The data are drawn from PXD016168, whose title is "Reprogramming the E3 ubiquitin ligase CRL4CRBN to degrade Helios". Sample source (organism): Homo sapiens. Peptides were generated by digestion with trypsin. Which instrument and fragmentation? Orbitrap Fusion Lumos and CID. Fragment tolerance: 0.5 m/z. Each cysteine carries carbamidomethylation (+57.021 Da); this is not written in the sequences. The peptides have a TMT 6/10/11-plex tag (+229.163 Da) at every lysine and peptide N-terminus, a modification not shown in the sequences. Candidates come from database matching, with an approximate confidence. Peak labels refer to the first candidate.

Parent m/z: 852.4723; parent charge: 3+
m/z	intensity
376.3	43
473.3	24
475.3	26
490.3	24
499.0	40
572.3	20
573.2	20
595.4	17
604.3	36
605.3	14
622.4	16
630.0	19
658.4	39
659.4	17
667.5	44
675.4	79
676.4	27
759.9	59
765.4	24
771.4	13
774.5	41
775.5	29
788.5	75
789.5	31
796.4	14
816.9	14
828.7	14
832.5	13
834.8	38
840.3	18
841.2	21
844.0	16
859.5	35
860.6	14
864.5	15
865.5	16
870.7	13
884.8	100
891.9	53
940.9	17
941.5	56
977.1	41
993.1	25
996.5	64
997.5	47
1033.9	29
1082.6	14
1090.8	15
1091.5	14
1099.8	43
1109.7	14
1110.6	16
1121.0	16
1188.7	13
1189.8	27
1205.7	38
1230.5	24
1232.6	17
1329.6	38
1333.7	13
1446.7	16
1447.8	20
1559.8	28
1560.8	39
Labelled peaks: y1+ +K at 376.3, y2+ +N at 490.3, y3+ +N at 604.3, y4+ +A at 675.4, y5+ +I at 788.5, y6+ +A at 859.5, y7+ +H at 996.5, y8+ +I at 1109.7, y15++ at 891.9, y19++ at 1099.8, b3+ +QTI at 572.3, b5+ +SN(+0.98) at 774.5, b11+ at 1333.7, b11++ at 667.5, b12+ +L at 1446.7, b13+ +I at 1559.8, b15++ +HA at 884.8, b16++ +I at 940.9, b18++ +AN at 1033.9, y2-NH3+ at 473.3, y9-NH3+ at 1205.7, b10-H2O++ at 630.0, b11-H2O++ at 658.4, y12+++ or y7++ at 499.0, b13-H2O++ or y5-NH3+ at 771.4, b19++ or y19-H2O++ at 1090.8, y3+ 13C at 605.3, y4+ 13C at 676.4, y5+ 13C at 789.5, y6+ 13C at 860.6, y7+ 13C at 997.5
Call: QTISN(+0.98)ACGTIGLIHAIANNK, good, 95%
Mods: deamidation on N5
Chemical formula: C104[13C]8H189N29[15N]2O34S
Bond coverage: 12 of 19
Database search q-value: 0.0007
Source protein: Ubiquitin carboxyl-terminal hydrolase isozyme L3 (UCHL3, P15374)
Position in protein: 89-108
Observed mass: 2554.395 Da